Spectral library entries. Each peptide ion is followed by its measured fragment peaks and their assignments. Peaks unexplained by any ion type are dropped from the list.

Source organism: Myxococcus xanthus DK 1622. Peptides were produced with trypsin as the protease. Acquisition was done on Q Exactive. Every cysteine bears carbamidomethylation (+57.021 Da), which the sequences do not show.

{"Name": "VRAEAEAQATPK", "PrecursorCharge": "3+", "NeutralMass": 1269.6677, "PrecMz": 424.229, "x": [101.071, 102.055, 112.087, 120.081, 129.102, 130.086, 147.113, 155.082, 173.092, 183.076, 200.103, 201.087, 226.155, 228.632, 239.150, 244.165, 263.652, 327.210, 328.671, 345.214, 398.240, 416.249, 428.262, 456.256, 499.295, 509.278, 526.295, 527.291, 544.310, 598.327, 615.348, 628.344, 656.336, 699.376, 709.353, 726.375, 727.376], "ab": [28, 69, 4, 8, 91, 19, 31, 15, 12, 10, 18, 13, 17, 4, 10, 100, 11, 7, 4, 16, 31, 14, 8, 51, 16, 8, 9, 86, 20, 4, 25, 18, 71, 8, 6, 6, 18], "ion": ["imm. Q", "imm. E", "imm. R-NH3", "b(2)-NH3++", "y(1)-H2O+", "y(1)-NH3+", "y(1)+", "internal AT-H2O", "internal AT", "internal AE-H2O", "internal AQ", "internal AE", "y(2)-H2O+", "b(4)++", "b(2)-NH3+", "y(2)+", "y(5)-H2O++", "b(3)+", "b(6)++", "y(3)+", "y(4)-H2O+", "y(4)+", "a(4)+", "b(4)+", "a(5)+", "b(5)-H2O+", "y(5)-H2O+", "b(5)+", "y(5)+", "y(6)-NH3+", "y(6)+", "a(6)+", "b(6)+", "a(7)+", "b(7)-H2O+", "y(7)-H2O+", "b(7)+"]}
Certainty: 99%

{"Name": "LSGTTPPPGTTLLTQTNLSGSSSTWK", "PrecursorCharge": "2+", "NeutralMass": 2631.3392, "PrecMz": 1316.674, "x": [195.112, 201.123, 240.133, 333.192, 341.182, 349.186, 397.208, 434.239, 442.228, 450.234, 460.241, 521.272, 539.283, 551.280, 608.303, 695.334, 752.354, 839.390, 952.472, 990.005, 1029.527, 1038.532, 1066.524, 1078.056, 1087.060, 1167.565, 1278.584, 1295.623, 1396.672, 1509.757, 1622.844, 1723.886, 1824.929, 1881.954, 1960.991, 1961.985, 1979.017, 2076.070, 2173.123], "ab": [4, 1, 2, 8, 3, 4, 1, 4, 10, 4, 2, 10, 6, 3, 4, 3, 9, 12, 3, 9, 5, 38, 5, 9, 100, 8, 3, 5, 18, 10, 5, 5, 3, 4, 1, 3, 21, 22, 23], "ion": ["internal PP", "b(2)+", "b(3)-H2O+", "y(2)+", "b(4)-H2O+", "internal PPPG", "internal TTPP", "y(3)+", "b(5)-H2O+", "internal PPPGT", "b(5)+", "y(4)+", "b(6)-H2O+", "internal PPPGTT", "y(5)+", "y(6)+", "y(7)+", "y(8)+", "y(9)+", "y(19)++", "y(20)-H2O++", "y(20)++", "y(10)+", "y(21)-H2O++", "y(21)++", "y(11)+", "y(12)-NH3+", "y(12)+", "y(13)+", "y(14)+", "y(15)+", "y(16)+", "y(17)+", "y(18)+", "y(19)-H2O+", "y(19)-NH3+", "y(19)+", "y(20)+", "y(21)+"]}
Certainty: 99%

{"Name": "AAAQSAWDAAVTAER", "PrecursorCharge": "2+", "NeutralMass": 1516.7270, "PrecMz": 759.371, "x": [115.087, 143.082, 159.077, 159.092, 173.129, 175.119, 198.088, 200.103, 201.123, 214.118, 216.098, 271.140, 287.135, 304.161, 342.178, 358.171, 375.200, 411.197, 412.183, 429.210, 476.246, 482.237, 500.244, 575.316, 643.811, 646.351, 717.389, 832.414, 1018.495, 1089.533, 1158.551, 1176.564, 1287.602, 1304.613], "ab": [15, 54, 6, 11, 12, 24, 6, 44, 5, 31, 11, 12, 18, 6, 11, 5, 9, 7, 12, 12, 30, 5, 7, 20, 12, 27, 58, 77, 100, 65, 5, 93, 7, 6], "ion": ["a(2)+", "b(2)+", "internal SA", "imm. W", "internal VT-CO", "y(1)+", "internal QS-H2O", "internal AQ", "internal VT", "b(3)+", "internal QS", "internal AAQ", "y(2)-NH3+", "y(2)+", "b(4)+", "y(3)-NH3+", "y(3)+", "b(5)-H2O+", "b(5)-NH3+", "b(5)+", "y(4)+", "b(6)-H2O+", "b(6)+", "y(5)+", "y(12)-H2O++", "y(6)+", "y(7)+", "y(8)+", "y(9)+", "y(10)+", "y(11)-H2O+", "y(11)+", "y(12)-NH3+", "y(12)+"]}
Certainty: 99%

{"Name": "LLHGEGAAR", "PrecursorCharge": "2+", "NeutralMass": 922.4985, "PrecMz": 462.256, "x": [84.045, 86.097, 101.072, 110.072, 112.087, 129.066, 158.092, 159.077, 175.119, 187.071, 195.088, 199.181, 227.176, 229.131, 246.157, 251.150, 340.168, 346.224, 349.172, 364.235, 374.215, 405.715, 503.260, 560.279, 697.338], "ab": [3, 37, 5, 81, 7, 2, 3, 22, 28, 11, 7, 15, 2, 2, 5, 8, 2, 5, 100, 9, 12, 7, 9, 53, 23], "ion": ["imm. E-H2O", "imm. L/I", "internal GA-CO", "imm. H", "imm. R-NH3", "internal GA", "y(1)-NH3+", "internal GE-CO", "y(1)+", "internal GE", "internal HG", "a(2)+", "b(2)+", "y(2)-NH3+", "y(2)+", "internal LH", "y(7)-H2O++", "b(3)-H2O+", "y(7)++", "b(3)+", "y(4)+", "y(8)++", "y(5)+", "y(6)+", "y(7)+"]}
Certainty: 99%

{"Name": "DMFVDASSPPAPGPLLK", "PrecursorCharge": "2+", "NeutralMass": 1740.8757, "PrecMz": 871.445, "x": [120.081, 129.102, 130.087, 147.113, 155.082, 169.097, 185.092, 187.072, 211.144, 219.080, 219.149, 247.075, 247.144, 266.151, 279.117, 362.172, 365.218, 394.143, 433.205, 445.279, 470.333, 478.302, 493.211, 527.357, 608.241, 624.408, 679.278, 695.441, 792.498, 835.337, 889.550, 976.580, 1063.618, 1134.648, 1249.677, 1348.747], "ab": [40, 8, 4, 8, 2, 2, 3, 6, 2, 25, 9, 60, 7, 6, 2, 16, 7, 48, 2, 5, 7, 11, 9, 2, 4, 73, 6, 6, 13, 2, 100, 23, 22, 10, 25, 5], "ion": ["imm. F", "y(1)-H2O+", "y(1)-NH3+", "y(1)+", "internal PG", "internal PA", "internal SP", "internal DA", "internal PL", "a(2)+", "internal FV-CO", "b(2)+", "internal FV", "internal PPA", "internal MF", "internal FVD", "internal PGPL", "b(3)+", "internal FVDA", "y(9)++", "y(4)+", "internal PGPLL", "b(4)+", "y(5)+", "b(5)+", "y(6)+", "b(6)+", "y(7)+", "y(8)+", "b(8)-H2O+", "y(9)+", "y(10)+", "y(11)+", "y(12)+", "y(13)+", "y(14)+"]}
Certainty: 99%